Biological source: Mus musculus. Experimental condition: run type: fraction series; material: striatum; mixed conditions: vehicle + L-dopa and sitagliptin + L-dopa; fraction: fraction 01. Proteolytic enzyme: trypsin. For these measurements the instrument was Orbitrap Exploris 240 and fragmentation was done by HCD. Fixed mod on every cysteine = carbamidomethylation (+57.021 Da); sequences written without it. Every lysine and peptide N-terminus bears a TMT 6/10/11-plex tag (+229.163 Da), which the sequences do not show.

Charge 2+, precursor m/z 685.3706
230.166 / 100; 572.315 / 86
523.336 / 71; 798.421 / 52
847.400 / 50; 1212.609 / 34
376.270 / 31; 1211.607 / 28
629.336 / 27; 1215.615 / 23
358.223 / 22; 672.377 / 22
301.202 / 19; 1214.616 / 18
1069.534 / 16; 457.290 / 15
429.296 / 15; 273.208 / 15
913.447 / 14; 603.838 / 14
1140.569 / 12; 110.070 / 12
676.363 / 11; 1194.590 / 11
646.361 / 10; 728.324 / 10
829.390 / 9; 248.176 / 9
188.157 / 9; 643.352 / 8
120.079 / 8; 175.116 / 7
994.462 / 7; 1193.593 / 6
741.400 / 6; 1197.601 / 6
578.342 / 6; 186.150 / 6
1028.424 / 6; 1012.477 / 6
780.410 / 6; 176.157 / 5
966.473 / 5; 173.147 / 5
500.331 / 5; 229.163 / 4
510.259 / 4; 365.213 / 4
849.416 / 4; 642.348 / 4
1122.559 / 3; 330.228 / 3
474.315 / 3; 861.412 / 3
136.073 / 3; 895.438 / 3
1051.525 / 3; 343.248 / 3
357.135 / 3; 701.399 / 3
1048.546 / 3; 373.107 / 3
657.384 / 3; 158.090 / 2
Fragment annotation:
376.270 → y1
523.336 → y2
741.400 → y3
798.421 → y4
913.447 → y5
1069.534 → y7
301.202 → b1
358.223 → b2
457.290 → b3
572.315 → b4
629.336 → b5
847.400 → b6
994.462 → b7
780.410 → y4-18
895.438 → y5-18
1051.525 → y7-18
829.390 → b6-18
273.208 → a1
330.228 → a2
429.296 → a3
966.473 → a7
676.363 → precursor-18^2+
120.079 → imm F
230.166 → whole tag
Rank 1: AGVDGW[Dioxidation]FK, 0.90
Theoretical neutral mass: 1368.7443 Da; Mass error: -12.9 ppm; Backbone bonds with an ion: 7 of 7; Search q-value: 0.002; Protein match: Protein kinase C beta type (Prkcb, P68404); Protein positions: 269-276; Precursor neutral mass: 1368.727 Da; Stretches of unproven order: none